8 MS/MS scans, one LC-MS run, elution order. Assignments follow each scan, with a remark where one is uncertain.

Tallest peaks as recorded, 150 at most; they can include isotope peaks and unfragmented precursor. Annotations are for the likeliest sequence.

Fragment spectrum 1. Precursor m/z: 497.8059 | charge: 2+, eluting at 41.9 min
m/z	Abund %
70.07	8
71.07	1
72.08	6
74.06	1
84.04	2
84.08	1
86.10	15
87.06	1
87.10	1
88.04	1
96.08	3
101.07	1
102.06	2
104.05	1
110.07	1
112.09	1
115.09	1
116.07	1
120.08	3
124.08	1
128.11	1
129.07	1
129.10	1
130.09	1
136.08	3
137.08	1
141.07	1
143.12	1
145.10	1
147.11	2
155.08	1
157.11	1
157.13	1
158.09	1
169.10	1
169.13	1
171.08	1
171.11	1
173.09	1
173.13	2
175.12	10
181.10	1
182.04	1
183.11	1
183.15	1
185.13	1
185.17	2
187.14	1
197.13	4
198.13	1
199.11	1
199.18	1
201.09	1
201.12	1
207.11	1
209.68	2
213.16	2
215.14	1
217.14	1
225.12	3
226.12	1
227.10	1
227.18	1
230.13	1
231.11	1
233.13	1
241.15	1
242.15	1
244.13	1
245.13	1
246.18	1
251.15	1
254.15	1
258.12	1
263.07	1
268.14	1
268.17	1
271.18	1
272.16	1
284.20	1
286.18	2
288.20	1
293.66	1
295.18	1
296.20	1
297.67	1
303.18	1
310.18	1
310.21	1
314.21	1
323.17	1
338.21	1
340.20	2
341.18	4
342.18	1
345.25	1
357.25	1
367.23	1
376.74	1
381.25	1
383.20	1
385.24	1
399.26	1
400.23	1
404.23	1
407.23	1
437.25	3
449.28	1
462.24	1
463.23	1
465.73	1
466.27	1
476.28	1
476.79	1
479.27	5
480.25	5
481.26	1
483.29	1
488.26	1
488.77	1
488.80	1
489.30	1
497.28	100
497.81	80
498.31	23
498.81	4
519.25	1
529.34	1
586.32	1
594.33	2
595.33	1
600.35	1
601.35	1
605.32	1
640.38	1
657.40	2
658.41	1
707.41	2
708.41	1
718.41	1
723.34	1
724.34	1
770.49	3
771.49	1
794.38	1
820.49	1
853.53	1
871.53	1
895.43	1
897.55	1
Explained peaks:
175.12,y1 +R
288.20,y2 +I
529.34,y4 +QL
657.40,y5 +Q
770.49,y6 +I
871.53,y7 +T
124.08,b1 +[Delta:H(2)C(2)]-P
225.12,b2 +T
338.21,b3 +I
466.27,b4 +Q
594.33,b5 +Q
707.41,b6 +L
820.49,b7 +I
157.11,y1-18
158.09,y1-17
271.18,y2-17
640.38,y5-17
853.53,y7-18
207.11,b2-18
96.08,a1
197.13,a2
310.21,a3
488.80,prec-18^2
497.81,prec^2
187.14,internal TI-28
199.18,internal LI-28
215.14,internal TI
227.18,internal LI
242.15,internal IQ
483.29,internal IQQL
70.07,imm. P
74.06,imm. T
84.04,imm. Q-17
86.10,imm. L/I
101.07,imm. Q
112.09,imm. R-17
71.07,imm. P isotope
87.10,imm. L/I isotope
198.13,a2 isotope
489.30,prec-18^2 isotope
498.31,prec^2 isotope
498.81,prec^2 2nd isotope
595.33,b5 isotope
658.41,y5 isotope
708.41,b6 isotope
771.49,y6 isotope
Ranked matches:
#1 [Delta:H(2)C(2)]-PTIQQLIR, 0.90
Modifications: an acetaldehyde adduct on the N-terminus | Explained intensity: 49%

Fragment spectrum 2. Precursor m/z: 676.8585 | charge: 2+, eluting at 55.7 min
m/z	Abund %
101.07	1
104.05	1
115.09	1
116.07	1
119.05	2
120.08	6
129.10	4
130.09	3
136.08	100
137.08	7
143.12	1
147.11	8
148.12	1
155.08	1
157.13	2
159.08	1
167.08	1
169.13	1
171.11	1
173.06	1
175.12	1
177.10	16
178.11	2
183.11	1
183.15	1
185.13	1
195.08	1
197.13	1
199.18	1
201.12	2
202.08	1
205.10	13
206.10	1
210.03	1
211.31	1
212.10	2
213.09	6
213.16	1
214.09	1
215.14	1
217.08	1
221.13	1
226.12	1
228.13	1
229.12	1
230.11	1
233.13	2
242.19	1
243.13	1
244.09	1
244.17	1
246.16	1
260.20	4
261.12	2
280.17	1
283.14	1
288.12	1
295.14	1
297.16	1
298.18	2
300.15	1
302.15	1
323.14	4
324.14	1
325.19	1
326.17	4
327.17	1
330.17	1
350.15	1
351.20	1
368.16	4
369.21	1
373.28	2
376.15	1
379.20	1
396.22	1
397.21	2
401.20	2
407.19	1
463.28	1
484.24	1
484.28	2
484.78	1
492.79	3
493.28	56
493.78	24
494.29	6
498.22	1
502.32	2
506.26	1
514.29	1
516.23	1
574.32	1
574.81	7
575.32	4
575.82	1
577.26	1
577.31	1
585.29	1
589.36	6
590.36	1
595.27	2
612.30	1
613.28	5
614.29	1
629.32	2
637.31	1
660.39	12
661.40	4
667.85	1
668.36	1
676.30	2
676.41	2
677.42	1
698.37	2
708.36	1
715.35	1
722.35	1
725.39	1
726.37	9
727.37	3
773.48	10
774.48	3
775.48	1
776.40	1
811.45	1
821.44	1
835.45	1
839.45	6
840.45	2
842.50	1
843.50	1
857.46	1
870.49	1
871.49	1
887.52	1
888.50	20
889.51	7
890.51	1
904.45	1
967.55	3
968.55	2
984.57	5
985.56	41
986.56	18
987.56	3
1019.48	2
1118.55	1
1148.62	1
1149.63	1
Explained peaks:
147.11,y1 +K
260.20,y2 +I
373.28,y3 +I
502.32,y4 +E
589.36,y5 +S
660.39,y6 +A
773.48,y7 +L
888.50,y8 +N[Deamidated]
985.56,y9 +P
493.28,y9^2
1148.62,y10 +Y
574.81,y10^2
205.10,b2 +GF
368.16,b3 +Y
129.10,y1-18
130.09,y1-17
242.19,y2-18
870.49,y8-18
967.55,y9-18
484.28,y9-18^2
350.15,b3-18
177.10,a2
667.85,prec-18^2
157.13,internal LA-28
159.08,internal AS
185.13,internal LA
201.12,internal N[Deamidated]L-28
213.09,internal PN[Deamidated]
215.14,internal EI-28
217.08,internal SE
229.12,internal N[Deamidated]L
233.13,internal YP-28
243.13,internal EI
261.12,internal YP
288.12,internal ASE
300.15,internal N[Deamidated]LA
326.17,internal PN[Deamidated]L
330.17,internal SEI
376.15,internal YPN[Deamidated]
397.21,internal PN[Deamidated]LA
401.20,internal LASE
484.24,internal PN[Deamidated]LAS
613.28,internal PN[Deamidated]LASE
120.08,imm. F
136.08,imm. Y
137.08,imm. Y isotope
148.12,y1 isotope
178.11,a2 isotope
206.10,b2 isotope
214.09,internal PN[Deamidated] isotope
327.17,internal PN[Deamidated]L isotope
484.78,y9-18^2 isotope
493.78,y9^2 isotope
494.29,y9^2 2nd isotope
575.32,y10^2 isotope
575.82,y10^2 2nd isotope
590.36,y5 isotope
614.29,internal PN[Deamidated]LASE isotope
661.40,y6 isotope
668.36,prec-18^2 isotope
774.48,y7 isotope
775.48,y7 2nd isotope
889.51,y8 isotope
890.51,y8 2nd isotope
968.55,y9-18 isotope
986.56,y9 isotope
987.56,y9 2nd isotope
1149.63,y10 isotope
Ranked matches:
#1 GFYPN[Deamidated]LASEIIK, 0.99
Modifications: deamidation on N5 | Formula: C64H97N13O19 | Explained intensity: 82%

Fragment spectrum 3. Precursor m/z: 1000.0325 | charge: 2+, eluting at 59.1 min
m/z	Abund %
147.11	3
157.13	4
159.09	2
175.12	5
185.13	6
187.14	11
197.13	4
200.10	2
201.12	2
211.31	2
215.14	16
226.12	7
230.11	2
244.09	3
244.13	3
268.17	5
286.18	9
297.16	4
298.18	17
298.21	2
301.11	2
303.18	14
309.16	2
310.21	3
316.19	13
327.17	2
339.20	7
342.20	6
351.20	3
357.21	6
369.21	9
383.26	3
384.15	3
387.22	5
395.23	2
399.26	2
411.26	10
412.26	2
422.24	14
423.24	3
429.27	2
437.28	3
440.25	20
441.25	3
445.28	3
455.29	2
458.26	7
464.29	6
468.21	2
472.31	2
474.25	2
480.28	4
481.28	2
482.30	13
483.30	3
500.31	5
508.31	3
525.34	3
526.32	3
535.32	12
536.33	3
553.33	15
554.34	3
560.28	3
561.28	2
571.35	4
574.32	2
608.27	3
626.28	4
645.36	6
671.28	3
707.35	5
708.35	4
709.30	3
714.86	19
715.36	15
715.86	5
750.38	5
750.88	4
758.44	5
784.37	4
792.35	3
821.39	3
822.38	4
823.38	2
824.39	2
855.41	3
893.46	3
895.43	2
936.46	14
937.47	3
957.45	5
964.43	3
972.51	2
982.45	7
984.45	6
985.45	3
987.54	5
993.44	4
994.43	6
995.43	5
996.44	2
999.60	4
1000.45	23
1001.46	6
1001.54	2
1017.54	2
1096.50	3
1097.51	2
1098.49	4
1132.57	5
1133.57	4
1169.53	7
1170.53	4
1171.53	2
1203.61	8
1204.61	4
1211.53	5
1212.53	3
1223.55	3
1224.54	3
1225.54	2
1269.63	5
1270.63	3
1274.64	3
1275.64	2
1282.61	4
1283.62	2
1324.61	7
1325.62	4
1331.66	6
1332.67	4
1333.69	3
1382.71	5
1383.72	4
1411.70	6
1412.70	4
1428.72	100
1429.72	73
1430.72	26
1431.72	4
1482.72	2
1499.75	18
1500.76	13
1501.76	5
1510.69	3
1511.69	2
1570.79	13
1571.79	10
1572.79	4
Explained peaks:
147.11,y1 +K
445.28,y4 +NAL
574.32,y5 +E
645.36,y6 +A
758.44,y7 +L
1017.54,y9 +MQ
1132.57,y10 +S[Formyl]
1203.61,y11 +A
1274.64,y12 +A
1331.66,y13 +G
1428.72,y14 +P
714.86,y14^2
1499.75,y15 +A
750.38,y15^2
1570.79,y16 +A
215.14,b2 +TL
316.19,b3 +T
429.27,b4 +I
500.31,b5 +A
571.35,b6 +A
1411.70,y14-17
1482.72,y15-17
197.13,b2-18
298.18,b3-18
411.26,b4-18
482.30,b5-18
553.33,b6-18
187.14,a2
472.31,a5
157.13,internal IA-28
185.13,internal IA
200.10,internal GAA
226.12,internal APG
244.09,internal EN
268.17,internal TIA-18
286.18,internal TIA
297.16,internal AAPG
357.21,internal TIAA
399.26,internal LTIA
483.30,b5-18 isotope
554.34,b6-18 isotope
715.36,y14^2 isotope
715.86,y14^2 2nd isotope
750.88,y15^2 isotope
1133.57,y10 isotope
1204.61,y11 isotope
1275.64,y12 isotope
1332.67,y13 isotope
1412.70,y14-17 isotope
1429.72,y14 isotope
1430.72,y14 2nd isotope
1431.72,y14 3rd isotope
1500.76,y15 isotope
1501.76,y15 2nd isotope
1571.79,y16 isotope
1572.79,y16 2nd isotope
Ranked matches:
#1 TLTIAAPGAAS[Formyl]MQLAENALK, 0.90
Modifications: formylation on S11 | Formula: C86H147N23O29S | Explained intensity: 57%

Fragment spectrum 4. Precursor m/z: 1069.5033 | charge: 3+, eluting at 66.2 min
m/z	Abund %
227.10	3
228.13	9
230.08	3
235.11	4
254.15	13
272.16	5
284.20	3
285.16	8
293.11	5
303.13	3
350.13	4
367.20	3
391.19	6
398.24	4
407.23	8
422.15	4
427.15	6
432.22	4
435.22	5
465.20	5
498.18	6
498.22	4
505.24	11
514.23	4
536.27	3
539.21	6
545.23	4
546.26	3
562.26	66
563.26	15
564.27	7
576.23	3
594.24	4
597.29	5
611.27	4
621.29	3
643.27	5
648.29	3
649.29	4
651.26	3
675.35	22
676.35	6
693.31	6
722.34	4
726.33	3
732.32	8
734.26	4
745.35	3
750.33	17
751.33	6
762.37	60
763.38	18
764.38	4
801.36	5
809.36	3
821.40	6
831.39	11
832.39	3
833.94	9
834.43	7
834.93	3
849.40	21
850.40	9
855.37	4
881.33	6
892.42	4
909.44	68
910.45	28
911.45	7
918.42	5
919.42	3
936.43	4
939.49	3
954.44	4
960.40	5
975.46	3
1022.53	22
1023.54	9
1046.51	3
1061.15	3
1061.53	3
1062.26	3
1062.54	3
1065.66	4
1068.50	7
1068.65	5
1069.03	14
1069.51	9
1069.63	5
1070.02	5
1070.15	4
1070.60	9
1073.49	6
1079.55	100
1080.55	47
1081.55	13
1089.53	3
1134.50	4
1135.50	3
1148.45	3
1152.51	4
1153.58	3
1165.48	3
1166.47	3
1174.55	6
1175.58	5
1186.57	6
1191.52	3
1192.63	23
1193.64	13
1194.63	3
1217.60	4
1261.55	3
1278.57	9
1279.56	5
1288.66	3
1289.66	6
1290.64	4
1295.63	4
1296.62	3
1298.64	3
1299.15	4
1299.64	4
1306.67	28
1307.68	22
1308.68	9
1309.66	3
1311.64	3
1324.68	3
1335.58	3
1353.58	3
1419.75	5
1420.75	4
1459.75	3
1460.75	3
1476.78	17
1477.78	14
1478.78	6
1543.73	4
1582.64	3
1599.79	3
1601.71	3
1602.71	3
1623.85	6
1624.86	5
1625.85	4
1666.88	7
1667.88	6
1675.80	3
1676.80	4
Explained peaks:
391.19,y3 +SER
505.24,y4 +N
562.26,y5 +G
675.35,y6 +I
762.37,y7 +S
909.44,y8 +F
1022.53,y9 +L
1079.55,y10 +G
1192.63,y11 +L
1306.67,y12 +N
1419.75,y13 +L
1476.78,y14 +G
1623.85,y15 +F
272.16,b3 +VTA
435.22,b4 +Y
693.31,b6 +EE
750.33,b7 +G
849.40,b8 +V
936.43,b9 +S
1152.51,b11 +SE
1353.58,b14 +SGG
1582.64,b16 +NN[Deamidated]
545.23,y5-17
745.35,y7-17
892.42,y8-17
1061.53,y10-18
1288.66,y12-18
1289.66,y12-17
1459.75,y14-17
254.15,b3-18
546.26,b5-18
732.32,b7-18
831.39,b8-18
918.42,b9-18
1134.50,b11-18
1335.58,b14-18
407.23,a4
722.34,a7
821.40,a8
228.13,internal LN
230.08,internal NN[Deamidated]
235.11,internal AY
284.20,internal LGL
285.16,internal GLN
293.11,internal YE
398.24,internal GLNL
422.15,internal YEE
432.22,internal FGLN
465.20,internal TAYE
563.26,y5 isotope
564.27,y5 2nd isotope
676.35,y6 isotope
751.33,b7 isotope
763.38,y7 isotope
764.38,y7 2nd isotope
832.39,b8-18 isotope
850.40,b8 isotope
910.45,y8 isotope
911.45,y8 2nd isotope
919.42,b9-18 isotope
1023.54,y9 isotope
1062.54,y10-18 isotope
1080.55,y10 isotope
1081.55,y10 2nd isotope
1135.50,b11-18 isotope
1193.64,y11 isotope
1194.63,y11 2nd isotope
1307.68,y12 isotope
1308.68,y12 2nd isotope
1420.75,y13 isotope
1460.75,y14-17 isotope
1477.78,y14 isotope
1478.78,y14 2nd isotope
1624.86,y15 isotope
Ranked matches:
#1 VTAYEEGVSSESGGNN[Deamidated]FGLNLGLFSIGNSER with an M+1 precursor, 0.50
#2 VTAYEEGVSSESGGN[Deamidated]NFGLNLGLFSIGNSER with an M+1 precursor, 0.35

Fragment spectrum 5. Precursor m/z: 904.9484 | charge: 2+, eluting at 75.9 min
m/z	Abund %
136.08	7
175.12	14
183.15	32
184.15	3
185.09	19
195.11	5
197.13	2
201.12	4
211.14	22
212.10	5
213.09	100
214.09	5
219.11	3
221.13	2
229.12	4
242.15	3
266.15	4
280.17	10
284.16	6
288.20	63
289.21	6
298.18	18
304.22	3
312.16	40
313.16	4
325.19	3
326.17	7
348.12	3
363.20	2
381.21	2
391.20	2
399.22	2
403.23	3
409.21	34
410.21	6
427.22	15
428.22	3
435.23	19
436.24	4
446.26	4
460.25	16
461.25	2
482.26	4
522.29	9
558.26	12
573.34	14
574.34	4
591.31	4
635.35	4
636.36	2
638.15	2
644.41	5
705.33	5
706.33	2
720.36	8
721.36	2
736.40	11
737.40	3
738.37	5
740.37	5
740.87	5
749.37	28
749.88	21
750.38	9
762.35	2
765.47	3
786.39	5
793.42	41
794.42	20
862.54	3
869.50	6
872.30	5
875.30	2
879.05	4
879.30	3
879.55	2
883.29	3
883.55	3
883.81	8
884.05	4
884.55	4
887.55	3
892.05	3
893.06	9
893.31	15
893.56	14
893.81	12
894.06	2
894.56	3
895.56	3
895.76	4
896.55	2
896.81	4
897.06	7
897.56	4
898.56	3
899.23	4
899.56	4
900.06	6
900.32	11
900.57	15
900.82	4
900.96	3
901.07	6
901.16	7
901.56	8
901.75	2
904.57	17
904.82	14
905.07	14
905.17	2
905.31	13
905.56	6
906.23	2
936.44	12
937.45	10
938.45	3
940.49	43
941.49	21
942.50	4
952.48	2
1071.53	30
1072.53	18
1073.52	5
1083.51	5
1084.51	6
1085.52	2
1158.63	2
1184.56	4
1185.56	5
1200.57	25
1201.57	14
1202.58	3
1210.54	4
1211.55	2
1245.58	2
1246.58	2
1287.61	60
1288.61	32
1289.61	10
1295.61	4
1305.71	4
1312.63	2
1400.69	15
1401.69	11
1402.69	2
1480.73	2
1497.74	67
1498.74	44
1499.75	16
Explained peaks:
175.12,y1 +R
288.20,y2 +L
403.23,y3 +D
460.25,y4 +G
573.34,y5 +I
736.40,y6 +Y
793.42,y7 +G
940.49,y8 +F
1071.53,y9 +M
1200.57,y10 +E
1287.61,y11 +S
1400.69,y12 +L
1497.74,y13 +P
749.37,y13^2
213.09,b2 +[Delta:H(2)C(2)]-AD
312.16,b3 +V
409.21,b4 +P
522.29,b5 +L
738.37,b7 +SE
740.37,y13-18^2
391.20,b4-18
720.36,b7-18
185.09,a2
284.16,a3
381.21,a4
183.15,internal PL-28
197.13,internal VP
201.12,internal LS
211.14,internal PL
229.12,internal DL
280.17,internal PLS-18
298.18,internal PLS
348.12,internal SEM
399.22,internal IGDL
427.22,internal PLSE
558.26,internal PLSEM
705.33,internal PLSEMF
136.08,imm. Y
184.15,internal PL-28 isotope
214.09,b2 isotope
289.21,y2 isotope
313.16,b3 isotope
410.21,b4 isotope
428.22,internal PLSE isotope
461.25,y4 isotope
574.34,y5 isotope
706.33,internal PLSEMF isotope
721.36,b7-18 isotope
737.40,y6 isotope
740.87,y13-18^2 isotope
749.88,y13^2 isotope
750.38,y13^2 2nd isotope
794.42,y7 isotope
941.49,y8 isotope
942.50,y8 2nd isotope
1072.53,y9 isotope
1201.57,y10 isotope
1202.58,y10 2nd isotope
1288.61,y11 isotope
1289.61,y11 2nd isotope
1401.69,y12 isotope
1402.69,y12 2nd isotope
1498.74,y13 isotope
1499.75,y13 2nd isotope
Ranked matches:
#1 [Delta:H(2)C(2)]-ADVPLSEMFGYIGDLR, 0.90
Modifications: an acetaldehyde adduct on the N-terminus | Explained intensity: 71%

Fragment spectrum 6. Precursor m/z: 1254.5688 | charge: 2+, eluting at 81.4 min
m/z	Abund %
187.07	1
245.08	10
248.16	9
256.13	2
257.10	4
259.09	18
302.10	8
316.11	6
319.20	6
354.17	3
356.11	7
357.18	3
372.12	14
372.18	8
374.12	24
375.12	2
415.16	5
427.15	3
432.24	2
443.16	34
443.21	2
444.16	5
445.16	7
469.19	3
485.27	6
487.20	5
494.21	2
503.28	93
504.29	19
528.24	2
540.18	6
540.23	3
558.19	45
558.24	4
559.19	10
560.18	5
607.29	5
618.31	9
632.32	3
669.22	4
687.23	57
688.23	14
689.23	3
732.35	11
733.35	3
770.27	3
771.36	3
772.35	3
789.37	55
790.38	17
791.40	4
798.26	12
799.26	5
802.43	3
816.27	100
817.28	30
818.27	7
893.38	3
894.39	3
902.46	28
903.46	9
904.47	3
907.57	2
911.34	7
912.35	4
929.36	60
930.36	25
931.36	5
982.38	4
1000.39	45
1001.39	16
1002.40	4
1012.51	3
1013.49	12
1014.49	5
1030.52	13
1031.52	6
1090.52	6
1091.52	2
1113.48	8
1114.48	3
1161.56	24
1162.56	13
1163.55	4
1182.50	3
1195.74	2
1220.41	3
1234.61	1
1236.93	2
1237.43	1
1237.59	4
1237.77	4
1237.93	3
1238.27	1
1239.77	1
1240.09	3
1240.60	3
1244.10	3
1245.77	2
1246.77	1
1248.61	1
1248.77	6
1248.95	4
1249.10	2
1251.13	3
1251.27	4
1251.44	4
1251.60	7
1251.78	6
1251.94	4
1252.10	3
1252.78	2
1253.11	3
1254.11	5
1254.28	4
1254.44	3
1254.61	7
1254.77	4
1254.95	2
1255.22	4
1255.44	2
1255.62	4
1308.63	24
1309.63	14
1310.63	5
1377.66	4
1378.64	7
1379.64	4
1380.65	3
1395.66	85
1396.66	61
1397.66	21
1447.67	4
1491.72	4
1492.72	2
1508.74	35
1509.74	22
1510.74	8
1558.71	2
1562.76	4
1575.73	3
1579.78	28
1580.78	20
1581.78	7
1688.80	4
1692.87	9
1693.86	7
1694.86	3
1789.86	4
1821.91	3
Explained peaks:
248.16,y2 +TK
319.20,y3 +A
503.28,y5 +PS
618.31,y6 +D
732.35,y7 +N
789.37,y8 +G
902.46,y9 +I
1030.52,y10 +Q
1161.56,y11 +M
1308.63,y12 +F
1395.66,y13 +S
1508.74,y14 +I
1579.78,y15 +A
1692.87,y16 +L
1821.91,y17 +E
257.10,b2 +C[Pyro-carbamidomethyl]L
372.12,b3 +D
443.16,b4 +A
558.19,b5 +D
687.23,b6 +E
816.27,b7 +E
929.36,b8 +L
1000.39,b9 +A
1113.48,b10 +I
485.27,y5-18
771.36,y8-18
772.35,y8-17
1012.51,y10-18
1013.49,y10-17
1377.66,y13-18
1378.64,y13-17
1491.72,y14-17
1562.76,y15-17
540.18,b5-18
669.22,b6-18
798.26,b7-18
911.34,b8-18
982.38,b9-18
1182.50,b11-18
415.16,a4
187.07,internal DA
245.08,internal DE
256.13,internal PSA
259.09,internal EE
302.10,internal DAD
316.11,internal ADE
354.17,internal EEL-18
356.11,internal DEE-18
357.18,internal PSAT
372.18,internal EEL
374.12,internal DEE
443.21,internal EELA
445.16,internal ADEE
487.20,internal DEEL
494.21,internal SFMQ
375.12,internal DEE isotope
444.16,b4 isotope
504.29,y5 isotope
559.19,b5 isotope
688.23,b6 isotope
689.23,b6 2nd isotope
733.35,y7 isotope
790.38,y8 isotope
799.26,b7-18 isotope
817.28,b7 isotope
818.27,b7 2nd isotope
903.46,y9 isotope
904.47,y9 2nd isotope
912.35,b8-18 isotope
930.36,b8 isotope
931.36,b8 2nd isotope
1001.39,b9 isotope
1002.40,b9 2nd isotope
1014.49,y10-17 isotope
1031.52,y10 isotope
1114.48,b10 isotope
1162.56,y11 isotope
1163.55,y11 2nd isotope
1309.63,y12 isotope
1310.63,y12 2nd isotope
1379.64,y13-17 isotope
1380.65,y13-17 2nd isotope
1396.66,y13 isotope
1397.66,y13 2nd isotope
1492.72,y14-17 isotope
1509.74,y14 isotope
1510.74,y14 2nd isotope
1580.78,y15 isotope
1581.78,y15 2nd isotope
Ranked matches:
#1 C[Pyro-carbamidomethyl]LDADEELAISFMQIGNDPSATK, 0.75
#2 another sequence or form, 0.25

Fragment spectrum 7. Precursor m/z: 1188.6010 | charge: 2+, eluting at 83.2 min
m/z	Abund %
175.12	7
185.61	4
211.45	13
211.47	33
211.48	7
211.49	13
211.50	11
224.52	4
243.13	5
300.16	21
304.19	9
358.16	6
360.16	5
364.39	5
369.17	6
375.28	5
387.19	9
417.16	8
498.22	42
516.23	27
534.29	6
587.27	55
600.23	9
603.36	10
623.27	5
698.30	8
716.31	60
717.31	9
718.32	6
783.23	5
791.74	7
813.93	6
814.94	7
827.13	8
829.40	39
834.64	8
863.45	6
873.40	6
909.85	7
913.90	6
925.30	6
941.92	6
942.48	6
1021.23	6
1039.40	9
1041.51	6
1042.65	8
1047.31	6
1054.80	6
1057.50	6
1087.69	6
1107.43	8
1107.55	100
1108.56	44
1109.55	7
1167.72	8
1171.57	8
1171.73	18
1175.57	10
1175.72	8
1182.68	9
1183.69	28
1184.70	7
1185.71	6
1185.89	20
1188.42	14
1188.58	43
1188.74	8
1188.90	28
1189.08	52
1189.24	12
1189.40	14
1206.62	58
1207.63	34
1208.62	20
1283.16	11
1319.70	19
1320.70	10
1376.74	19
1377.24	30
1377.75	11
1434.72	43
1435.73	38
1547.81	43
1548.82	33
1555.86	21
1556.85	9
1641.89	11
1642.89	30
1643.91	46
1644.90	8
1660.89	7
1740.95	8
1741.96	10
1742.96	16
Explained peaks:
175.12,y1 +R
603.36,y5
1107.55,y9
1206.62,y10 +V
1319.70,y11 +I
1434.72,y12 +D
1547.81,y13 +I
1660.89,y14 +I
300.16,b3 +[Formyl]-TGL
387.19,b4 +S
516.23,b5 +E
587.27,b6 +A
716.31,b7 +E
829.40,b8 +I
942.48,b9 +I
1057.50,b10 +D
863.45,y7-18
1642.89,y14-18
369.17,b4-18
498.22,b5-18
698.30,b7-18
243.13,internal EI
417.16,internal SEAE
717.31,b7 isotope
718.32,b7 2nd isotope
1108.56,y9 isotope
1109.55,y9 2nd isotope
1207.63,y10 isotope
1208.62,y10 2nd isotope
1320.70,y11 isotope
1435.73,y12 isotope
1548.82,y13 isotope
Ranked matches:
#1 [Formyl]-TGLSEAEIIDIVPEYDAIMLR, 0.80
#2 T[Formyl]GLSEAEIIDIVPEYDAIMLR, 0.10
The doubt is over which residue is modified.

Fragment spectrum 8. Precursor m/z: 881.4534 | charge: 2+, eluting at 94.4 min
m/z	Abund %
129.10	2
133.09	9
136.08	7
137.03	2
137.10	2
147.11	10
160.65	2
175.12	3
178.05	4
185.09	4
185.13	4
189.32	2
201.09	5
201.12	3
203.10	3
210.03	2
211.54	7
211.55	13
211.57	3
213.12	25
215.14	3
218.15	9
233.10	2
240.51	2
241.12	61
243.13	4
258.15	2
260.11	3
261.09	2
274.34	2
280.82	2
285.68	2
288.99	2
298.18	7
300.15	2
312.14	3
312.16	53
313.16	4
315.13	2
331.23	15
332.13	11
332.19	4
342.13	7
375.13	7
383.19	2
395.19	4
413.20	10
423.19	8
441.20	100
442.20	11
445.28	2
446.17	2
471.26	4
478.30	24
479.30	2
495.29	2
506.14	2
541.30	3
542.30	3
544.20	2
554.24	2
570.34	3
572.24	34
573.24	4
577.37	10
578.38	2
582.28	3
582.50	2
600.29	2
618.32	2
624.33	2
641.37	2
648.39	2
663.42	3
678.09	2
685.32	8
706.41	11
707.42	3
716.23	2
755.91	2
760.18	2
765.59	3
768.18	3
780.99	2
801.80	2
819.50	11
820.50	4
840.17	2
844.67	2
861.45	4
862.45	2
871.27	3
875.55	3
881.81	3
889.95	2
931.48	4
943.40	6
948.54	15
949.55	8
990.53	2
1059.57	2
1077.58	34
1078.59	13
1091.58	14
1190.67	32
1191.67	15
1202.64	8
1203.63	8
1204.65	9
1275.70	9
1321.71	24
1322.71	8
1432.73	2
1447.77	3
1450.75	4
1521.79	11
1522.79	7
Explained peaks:
147.11,y1 +K
218.15,y2 +A
331.23,y3 +L
478.30,y4 +F
577.37,y5 +V
706.41,y6 +E
819.50,y7 +L
948.54,y8 +E
1077.58,y9 +E
1190.67,y10 +L
1321.71,y11 +M
1450.75,y12 +E
1521.79,y13 +A
241.12,b2 +[Delta:H(2)C(2)]-VD
312.16,b3 +A
441.20,b4 +E
572.24,b5 +M
685.32,b6 +L
943.40,b8 +EE
129.10,y1-18
201.12,y2-17
1059.57,y9-18
1432.73,y12-18
423.19,b4-18
213.12,a2
413.20,a4
185.13,internal LA
201.09,internal AE
215.14,internal LE-28
233.10,internal EM-28
243.13,internal LE
261.09,internal EM
332.13,internal AEM
313.16,b3 isotope
442.20,b4 isotope
479.30,y4 isotope
573.24,b5 isotope
707.42,y6 isotope
820.50,y7 isotope
949.55,y8 isotope
1078.59,y9 isotope
1191.67,y10 isotope
1322.71,y11 isotope
1522.79,y13 isotope
Ranked matches:
#1 [Delta:H(2)C(2)]-VDAEMLEELEVFLAK, 0.90
Modifications: an acetaldehyde adduct on the N-terminus | Explained intensity: 71%

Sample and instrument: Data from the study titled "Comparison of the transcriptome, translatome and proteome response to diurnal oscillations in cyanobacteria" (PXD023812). Organism: Synechocystis sp. PCC 6803 substr. GT-I. Sample conditions: strain: PCC 6803 substrain GT-I; material: cells; medium: BG-11; setting: turbidostat photobioreactor, artificial day-night light regime, 7% CO2. Cleaved with trypsin. Acquisition: HCD on Q Exactive HF.